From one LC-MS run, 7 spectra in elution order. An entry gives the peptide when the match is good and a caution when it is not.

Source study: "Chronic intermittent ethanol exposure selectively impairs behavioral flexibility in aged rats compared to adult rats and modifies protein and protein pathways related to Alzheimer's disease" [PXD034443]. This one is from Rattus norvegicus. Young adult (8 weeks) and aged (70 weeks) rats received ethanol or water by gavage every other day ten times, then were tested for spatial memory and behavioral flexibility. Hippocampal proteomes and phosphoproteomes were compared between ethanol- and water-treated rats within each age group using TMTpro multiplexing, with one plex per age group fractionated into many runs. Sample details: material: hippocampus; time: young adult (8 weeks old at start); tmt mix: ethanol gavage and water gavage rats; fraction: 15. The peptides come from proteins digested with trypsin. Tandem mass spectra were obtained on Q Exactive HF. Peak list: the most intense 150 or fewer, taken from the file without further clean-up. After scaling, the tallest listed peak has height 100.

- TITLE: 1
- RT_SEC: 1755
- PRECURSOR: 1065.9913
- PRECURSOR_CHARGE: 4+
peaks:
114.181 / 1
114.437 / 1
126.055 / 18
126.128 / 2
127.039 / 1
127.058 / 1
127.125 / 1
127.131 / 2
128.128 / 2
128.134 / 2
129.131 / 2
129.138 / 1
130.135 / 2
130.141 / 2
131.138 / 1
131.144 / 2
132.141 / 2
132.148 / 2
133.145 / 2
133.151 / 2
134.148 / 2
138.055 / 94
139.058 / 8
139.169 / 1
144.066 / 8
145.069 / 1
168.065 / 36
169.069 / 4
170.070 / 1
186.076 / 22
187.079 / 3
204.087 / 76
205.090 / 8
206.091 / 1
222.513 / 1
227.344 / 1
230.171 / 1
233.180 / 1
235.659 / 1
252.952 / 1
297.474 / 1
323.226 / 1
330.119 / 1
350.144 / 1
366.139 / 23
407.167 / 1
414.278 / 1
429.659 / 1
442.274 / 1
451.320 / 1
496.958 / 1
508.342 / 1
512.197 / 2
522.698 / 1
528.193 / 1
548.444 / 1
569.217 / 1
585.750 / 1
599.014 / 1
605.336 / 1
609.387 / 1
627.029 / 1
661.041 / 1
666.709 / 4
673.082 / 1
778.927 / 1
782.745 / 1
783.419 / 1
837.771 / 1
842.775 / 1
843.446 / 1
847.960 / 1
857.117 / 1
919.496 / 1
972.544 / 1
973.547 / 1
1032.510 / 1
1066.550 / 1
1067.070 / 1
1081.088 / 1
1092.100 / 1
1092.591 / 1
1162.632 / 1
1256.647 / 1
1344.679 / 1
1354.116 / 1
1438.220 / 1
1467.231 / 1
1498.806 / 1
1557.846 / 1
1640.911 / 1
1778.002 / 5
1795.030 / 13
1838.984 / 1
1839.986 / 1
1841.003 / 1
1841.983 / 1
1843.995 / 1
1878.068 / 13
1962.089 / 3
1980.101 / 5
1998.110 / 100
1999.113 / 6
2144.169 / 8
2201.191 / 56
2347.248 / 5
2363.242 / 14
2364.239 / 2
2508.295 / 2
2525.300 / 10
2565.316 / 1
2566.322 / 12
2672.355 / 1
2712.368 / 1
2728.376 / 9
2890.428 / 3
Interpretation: unidentified

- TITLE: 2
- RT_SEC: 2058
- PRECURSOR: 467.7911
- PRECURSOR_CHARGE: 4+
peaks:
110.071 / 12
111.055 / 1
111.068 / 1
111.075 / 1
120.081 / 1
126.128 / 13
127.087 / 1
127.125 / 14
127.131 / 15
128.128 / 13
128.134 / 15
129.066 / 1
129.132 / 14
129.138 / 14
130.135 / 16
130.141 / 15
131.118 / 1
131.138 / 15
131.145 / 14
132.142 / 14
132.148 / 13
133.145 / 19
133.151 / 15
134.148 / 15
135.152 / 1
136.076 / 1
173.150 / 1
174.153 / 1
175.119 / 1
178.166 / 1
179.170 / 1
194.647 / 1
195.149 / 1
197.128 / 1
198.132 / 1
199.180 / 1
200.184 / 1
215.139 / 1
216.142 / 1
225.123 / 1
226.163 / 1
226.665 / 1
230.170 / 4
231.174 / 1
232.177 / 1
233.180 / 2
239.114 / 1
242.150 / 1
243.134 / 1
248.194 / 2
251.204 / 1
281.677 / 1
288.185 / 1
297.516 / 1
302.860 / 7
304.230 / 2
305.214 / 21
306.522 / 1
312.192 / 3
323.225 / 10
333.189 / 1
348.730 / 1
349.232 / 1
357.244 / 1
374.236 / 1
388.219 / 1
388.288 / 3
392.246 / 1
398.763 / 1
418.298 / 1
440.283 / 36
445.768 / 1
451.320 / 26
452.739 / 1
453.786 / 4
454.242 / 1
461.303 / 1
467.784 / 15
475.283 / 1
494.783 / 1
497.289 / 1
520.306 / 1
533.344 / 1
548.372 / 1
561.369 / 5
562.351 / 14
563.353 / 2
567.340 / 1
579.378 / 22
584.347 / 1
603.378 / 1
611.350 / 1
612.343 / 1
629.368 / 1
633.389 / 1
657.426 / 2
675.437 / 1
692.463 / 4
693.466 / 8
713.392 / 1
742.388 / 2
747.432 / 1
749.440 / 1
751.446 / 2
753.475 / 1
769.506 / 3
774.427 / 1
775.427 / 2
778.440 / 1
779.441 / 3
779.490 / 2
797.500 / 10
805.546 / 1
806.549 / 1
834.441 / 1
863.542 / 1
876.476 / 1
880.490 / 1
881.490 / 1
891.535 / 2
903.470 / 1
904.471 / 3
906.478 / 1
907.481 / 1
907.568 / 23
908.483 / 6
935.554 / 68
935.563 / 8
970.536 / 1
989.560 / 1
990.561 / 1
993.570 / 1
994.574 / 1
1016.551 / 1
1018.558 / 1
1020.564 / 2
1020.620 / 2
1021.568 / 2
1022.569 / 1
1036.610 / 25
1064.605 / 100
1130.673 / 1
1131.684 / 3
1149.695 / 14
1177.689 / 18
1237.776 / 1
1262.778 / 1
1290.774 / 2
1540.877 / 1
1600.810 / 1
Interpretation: no reliable match

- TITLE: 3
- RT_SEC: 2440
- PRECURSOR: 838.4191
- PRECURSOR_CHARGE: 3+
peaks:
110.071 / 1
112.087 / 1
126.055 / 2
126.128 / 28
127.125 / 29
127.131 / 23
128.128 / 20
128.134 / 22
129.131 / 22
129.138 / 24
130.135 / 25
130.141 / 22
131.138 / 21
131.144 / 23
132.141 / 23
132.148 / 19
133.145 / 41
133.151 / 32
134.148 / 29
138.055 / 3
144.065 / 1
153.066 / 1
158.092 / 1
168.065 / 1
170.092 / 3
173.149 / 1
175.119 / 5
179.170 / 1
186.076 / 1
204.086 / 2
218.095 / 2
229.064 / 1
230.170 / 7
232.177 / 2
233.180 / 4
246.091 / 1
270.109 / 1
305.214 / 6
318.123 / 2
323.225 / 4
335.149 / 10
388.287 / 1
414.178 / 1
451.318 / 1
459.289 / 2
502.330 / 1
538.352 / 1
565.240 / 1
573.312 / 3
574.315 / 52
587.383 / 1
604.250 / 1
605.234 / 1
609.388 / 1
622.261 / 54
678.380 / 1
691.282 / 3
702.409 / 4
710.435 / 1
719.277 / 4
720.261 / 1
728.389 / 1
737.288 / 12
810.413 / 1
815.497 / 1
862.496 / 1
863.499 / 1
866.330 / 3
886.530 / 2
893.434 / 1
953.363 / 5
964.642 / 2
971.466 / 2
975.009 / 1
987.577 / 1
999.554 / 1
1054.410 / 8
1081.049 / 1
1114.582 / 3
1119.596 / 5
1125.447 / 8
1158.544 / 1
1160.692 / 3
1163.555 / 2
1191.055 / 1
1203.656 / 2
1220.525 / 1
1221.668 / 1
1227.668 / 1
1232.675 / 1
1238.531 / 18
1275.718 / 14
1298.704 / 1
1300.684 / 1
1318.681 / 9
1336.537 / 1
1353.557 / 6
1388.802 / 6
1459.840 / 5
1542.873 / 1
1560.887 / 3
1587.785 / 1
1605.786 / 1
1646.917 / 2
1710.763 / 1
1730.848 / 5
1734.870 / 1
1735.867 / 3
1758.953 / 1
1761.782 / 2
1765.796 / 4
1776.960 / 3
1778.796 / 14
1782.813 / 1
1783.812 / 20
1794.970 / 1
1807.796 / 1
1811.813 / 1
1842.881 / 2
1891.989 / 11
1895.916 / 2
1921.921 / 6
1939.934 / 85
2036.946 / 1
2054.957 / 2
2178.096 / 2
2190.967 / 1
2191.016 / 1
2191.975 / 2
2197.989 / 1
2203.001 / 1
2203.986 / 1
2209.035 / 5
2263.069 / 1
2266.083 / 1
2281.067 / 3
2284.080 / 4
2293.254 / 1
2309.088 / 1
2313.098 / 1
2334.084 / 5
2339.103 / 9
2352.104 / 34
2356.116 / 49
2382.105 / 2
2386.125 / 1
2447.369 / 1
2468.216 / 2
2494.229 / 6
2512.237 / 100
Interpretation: unassigned

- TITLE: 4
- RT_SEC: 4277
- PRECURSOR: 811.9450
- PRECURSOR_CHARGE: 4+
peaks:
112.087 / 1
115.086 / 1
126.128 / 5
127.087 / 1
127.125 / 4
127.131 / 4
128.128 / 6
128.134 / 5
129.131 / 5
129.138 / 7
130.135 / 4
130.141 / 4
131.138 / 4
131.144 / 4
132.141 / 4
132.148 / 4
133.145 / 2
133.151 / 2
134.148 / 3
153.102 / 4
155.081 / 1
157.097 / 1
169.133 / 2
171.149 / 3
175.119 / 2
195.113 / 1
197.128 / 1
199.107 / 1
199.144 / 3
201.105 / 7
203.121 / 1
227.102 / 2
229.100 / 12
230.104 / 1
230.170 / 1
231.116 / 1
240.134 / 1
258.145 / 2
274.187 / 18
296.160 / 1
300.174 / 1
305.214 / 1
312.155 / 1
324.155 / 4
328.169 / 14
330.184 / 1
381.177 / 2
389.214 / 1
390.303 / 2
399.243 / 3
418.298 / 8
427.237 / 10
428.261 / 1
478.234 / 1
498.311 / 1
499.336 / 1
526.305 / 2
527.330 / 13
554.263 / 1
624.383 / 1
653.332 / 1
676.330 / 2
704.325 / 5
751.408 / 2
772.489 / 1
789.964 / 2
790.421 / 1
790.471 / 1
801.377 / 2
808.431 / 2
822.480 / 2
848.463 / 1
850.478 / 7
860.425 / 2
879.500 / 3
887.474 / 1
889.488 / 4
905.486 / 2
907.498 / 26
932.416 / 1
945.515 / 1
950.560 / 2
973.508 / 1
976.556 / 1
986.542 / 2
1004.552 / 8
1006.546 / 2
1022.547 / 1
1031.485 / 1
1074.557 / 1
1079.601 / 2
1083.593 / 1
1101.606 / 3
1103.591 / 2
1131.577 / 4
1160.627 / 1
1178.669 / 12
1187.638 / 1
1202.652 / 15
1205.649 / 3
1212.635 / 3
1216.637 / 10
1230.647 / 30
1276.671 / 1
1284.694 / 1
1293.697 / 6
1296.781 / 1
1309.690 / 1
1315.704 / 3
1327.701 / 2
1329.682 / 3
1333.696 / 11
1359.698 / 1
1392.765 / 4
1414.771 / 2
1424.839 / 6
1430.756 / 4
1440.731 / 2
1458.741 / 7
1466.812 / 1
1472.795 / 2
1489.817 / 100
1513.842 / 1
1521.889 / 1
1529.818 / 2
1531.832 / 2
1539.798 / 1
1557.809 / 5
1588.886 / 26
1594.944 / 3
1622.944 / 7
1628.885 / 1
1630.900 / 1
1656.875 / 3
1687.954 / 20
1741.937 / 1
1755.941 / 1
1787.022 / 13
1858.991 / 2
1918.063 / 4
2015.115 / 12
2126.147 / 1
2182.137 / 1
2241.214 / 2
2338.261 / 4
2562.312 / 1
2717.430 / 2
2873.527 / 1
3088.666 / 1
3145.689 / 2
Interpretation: unidentified

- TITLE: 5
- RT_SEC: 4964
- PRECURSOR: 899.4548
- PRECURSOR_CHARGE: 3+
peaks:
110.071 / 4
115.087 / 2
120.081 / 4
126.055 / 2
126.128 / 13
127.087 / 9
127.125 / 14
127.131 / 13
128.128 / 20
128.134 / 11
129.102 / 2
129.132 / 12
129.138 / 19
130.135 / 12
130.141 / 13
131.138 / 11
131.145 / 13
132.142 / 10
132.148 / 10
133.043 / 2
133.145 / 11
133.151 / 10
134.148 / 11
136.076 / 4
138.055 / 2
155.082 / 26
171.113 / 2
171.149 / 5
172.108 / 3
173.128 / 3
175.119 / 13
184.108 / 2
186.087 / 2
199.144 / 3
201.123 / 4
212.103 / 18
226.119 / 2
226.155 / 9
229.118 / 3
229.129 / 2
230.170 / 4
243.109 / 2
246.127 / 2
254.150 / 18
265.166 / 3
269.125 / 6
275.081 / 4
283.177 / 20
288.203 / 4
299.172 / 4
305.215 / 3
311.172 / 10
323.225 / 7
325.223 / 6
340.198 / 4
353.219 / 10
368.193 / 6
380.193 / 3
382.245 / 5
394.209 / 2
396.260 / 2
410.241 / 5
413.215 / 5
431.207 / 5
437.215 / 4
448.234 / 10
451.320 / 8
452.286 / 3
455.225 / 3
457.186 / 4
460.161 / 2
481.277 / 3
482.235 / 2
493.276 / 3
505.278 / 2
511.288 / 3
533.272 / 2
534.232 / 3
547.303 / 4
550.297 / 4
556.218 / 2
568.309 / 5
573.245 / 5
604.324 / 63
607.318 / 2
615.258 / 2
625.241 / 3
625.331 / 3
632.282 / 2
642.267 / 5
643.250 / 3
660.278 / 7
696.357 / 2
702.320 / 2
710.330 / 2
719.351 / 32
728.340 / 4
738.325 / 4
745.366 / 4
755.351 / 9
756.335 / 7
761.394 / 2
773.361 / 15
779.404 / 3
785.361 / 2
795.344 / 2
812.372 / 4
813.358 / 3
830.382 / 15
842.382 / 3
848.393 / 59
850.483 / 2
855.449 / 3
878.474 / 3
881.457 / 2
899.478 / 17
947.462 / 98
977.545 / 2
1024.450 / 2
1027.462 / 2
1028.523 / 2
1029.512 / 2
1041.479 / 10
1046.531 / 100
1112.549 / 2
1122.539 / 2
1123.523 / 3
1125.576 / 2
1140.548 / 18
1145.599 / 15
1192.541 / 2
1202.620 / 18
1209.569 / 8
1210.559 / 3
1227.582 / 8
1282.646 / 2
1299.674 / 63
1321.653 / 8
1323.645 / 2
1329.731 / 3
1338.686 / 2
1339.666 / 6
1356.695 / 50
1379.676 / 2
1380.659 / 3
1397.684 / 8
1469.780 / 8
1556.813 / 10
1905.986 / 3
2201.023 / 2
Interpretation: not identified

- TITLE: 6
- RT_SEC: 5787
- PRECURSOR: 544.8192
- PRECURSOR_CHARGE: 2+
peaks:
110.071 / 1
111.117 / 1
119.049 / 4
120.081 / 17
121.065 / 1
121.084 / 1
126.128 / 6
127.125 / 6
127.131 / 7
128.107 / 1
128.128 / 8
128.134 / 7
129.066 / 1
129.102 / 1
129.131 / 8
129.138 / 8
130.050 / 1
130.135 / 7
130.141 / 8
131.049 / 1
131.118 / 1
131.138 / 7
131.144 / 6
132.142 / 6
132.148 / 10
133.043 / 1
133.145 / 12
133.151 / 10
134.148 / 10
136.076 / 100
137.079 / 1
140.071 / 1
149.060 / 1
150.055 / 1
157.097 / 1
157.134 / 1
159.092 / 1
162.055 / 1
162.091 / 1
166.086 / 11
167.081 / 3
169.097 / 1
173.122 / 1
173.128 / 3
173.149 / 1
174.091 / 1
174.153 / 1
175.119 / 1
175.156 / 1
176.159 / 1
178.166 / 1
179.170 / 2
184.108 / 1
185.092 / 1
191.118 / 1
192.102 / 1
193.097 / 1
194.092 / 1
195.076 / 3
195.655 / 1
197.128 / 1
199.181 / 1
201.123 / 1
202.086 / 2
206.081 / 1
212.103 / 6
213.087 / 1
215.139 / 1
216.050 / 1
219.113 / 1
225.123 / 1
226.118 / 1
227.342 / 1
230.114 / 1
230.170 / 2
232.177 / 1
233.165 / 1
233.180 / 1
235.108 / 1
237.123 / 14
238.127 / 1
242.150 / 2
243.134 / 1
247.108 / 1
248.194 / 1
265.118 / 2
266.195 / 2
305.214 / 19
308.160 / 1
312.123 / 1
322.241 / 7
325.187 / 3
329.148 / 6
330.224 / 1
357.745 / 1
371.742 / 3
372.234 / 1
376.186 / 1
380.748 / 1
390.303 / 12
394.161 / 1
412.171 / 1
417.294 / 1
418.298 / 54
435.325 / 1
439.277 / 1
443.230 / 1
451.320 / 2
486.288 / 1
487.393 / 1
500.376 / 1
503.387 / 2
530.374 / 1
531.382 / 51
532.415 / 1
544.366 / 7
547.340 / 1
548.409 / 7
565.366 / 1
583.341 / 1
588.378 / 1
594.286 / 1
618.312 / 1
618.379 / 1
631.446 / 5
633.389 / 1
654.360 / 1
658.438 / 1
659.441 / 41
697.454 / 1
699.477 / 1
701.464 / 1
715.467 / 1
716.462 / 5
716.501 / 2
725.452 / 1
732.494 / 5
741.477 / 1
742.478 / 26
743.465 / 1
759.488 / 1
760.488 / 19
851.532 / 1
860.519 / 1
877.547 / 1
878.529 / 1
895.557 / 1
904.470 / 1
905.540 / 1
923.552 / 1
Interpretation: unknown

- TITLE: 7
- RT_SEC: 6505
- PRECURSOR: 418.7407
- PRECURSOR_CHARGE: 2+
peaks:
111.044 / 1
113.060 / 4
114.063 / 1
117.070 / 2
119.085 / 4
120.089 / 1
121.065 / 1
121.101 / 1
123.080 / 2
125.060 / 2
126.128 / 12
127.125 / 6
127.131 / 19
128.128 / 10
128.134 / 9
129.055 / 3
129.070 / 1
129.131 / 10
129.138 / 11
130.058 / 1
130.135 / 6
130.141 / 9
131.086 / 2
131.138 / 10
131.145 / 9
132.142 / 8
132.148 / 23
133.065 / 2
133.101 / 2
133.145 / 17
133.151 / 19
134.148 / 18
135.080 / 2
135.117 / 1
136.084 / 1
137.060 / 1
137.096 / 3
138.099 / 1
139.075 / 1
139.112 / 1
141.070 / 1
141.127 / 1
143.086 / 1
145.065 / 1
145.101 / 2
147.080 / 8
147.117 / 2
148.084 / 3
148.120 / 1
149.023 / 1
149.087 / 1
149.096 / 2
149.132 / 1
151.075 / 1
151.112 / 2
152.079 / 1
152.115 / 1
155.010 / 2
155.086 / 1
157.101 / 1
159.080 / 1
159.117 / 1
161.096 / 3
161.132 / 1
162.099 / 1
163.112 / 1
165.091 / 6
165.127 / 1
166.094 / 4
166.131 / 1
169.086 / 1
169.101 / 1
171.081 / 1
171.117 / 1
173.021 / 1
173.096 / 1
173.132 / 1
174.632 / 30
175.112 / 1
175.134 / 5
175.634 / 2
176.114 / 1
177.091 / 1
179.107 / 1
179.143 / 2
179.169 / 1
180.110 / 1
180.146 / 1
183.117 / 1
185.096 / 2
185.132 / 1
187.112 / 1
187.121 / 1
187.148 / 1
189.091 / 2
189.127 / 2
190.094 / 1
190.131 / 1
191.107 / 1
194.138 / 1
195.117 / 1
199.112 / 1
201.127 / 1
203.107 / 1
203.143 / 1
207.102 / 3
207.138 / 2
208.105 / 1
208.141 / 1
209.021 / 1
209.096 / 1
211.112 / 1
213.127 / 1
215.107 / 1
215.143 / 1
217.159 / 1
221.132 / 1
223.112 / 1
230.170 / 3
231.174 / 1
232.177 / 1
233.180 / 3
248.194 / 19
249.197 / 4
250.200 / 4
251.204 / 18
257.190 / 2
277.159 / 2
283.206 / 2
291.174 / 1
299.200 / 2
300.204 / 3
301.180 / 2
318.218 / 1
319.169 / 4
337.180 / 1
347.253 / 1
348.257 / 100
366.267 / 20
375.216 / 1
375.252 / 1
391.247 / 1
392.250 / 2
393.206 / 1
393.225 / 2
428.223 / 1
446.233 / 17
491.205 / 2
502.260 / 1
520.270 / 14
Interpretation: unassigned